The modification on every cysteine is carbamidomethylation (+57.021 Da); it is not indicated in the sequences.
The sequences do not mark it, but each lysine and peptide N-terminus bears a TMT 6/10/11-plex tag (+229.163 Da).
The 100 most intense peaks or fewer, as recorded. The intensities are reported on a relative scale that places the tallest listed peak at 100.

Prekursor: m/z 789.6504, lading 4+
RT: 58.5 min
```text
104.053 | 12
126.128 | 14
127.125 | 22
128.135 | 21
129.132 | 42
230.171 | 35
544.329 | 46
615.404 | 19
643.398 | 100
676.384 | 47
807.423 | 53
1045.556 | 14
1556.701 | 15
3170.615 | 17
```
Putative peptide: SGLGVPSMSSSIQVSASGSTGEIMGNEK - uncertain
Neutral mass: 3154.572 Da
Marked peaks:
M immonium: 104.05
tag reporter: 126.13
tag reporter: 127.13
tag reporter: 128.14
tag reporter: 129.13
whole tag: 230.17
b4: 544.33
a5: 615.40
b5: 643.40
y4: 676.38
y5: 807.42
b9: 1045.56

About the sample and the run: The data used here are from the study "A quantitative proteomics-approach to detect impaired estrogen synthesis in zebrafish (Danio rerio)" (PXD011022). In terms of species, the sample is from Danio rerio. The sample: material: testis; time: 21 days exposure. Proteins were proteolysed with trypsin. Spectrometer: Q Exactive.